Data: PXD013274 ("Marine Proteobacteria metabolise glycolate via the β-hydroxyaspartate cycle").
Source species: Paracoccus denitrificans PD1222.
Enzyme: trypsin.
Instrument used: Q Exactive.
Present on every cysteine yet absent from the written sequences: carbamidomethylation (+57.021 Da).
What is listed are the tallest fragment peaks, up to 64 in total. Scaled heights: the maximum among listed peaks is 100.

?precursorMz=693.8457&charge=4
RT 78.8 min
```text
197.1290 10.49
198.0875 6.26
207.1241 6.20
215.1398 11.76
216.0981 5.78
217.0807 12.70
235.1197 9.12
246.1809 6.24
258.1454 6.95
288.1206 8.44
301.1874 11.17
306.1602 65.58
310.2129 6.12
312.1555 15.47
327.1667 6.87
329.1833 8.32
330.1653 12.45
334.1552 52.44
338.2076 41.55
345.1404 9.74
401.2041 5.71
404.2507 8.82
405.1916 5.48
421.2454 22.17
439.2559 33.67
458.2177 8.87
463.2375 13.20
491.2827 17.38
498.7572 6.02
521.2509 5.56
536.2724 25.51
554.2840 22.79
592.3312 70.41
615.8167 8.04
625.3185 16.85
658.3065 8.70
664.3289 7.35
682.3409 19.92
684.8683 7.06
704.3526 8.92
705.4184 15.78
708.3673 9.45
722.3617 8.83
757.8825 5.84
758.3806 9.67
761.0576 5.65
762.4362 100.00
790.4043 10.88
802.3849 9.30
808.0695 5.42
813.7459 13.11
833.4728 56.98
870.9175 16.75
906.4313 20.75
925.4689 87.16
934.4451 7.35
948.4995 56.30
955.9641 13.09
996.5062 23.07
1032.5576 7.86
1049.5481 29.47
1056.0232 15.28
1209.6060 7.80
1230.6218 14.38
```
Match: FWASGISLVAHMQNPHAPAVHMNTR (99%)
Modifications: none
Calculated monoisotopic mass: 2771.3537 Da
Error: +0.0 ppm
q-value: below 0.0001
Source protein: coproporphyrinogen oxidase (Pden_1752, A1B2V5)
Protein positions: 102-126
Precursor neutral mass: 2771.354 Da
Order not fixed by the main ion series: F1-W2, G5-I6, S7-L8, M12-N14, P15-H16, P18-V20, M22-R25
What each peak is:
- int(ASG-18), 198.09
- int(ASG), 216.10
- int(SGI), 258.15
- a2, 306.16
- int(ASGI), 329.18
- b2, 334.16
- b3, 405.19
- y8^2, 463.24
- y9^2, 498.76
- y4, 521.25
- y11^2, 615.82
- y5, 658.31
- y12-17^2, 664.33
- y19^3, 704.35
- y21^3, 761.06
- y14^2, 802.38
- y23^3, 813.75
- y15^2, 870.92
- y16^2, 906.43
- y8, 925.47
- y17^2, 955.96
- y9, 996.51
- b10, 1032.56
- y19^2, 1056.02
- y11, 1230.62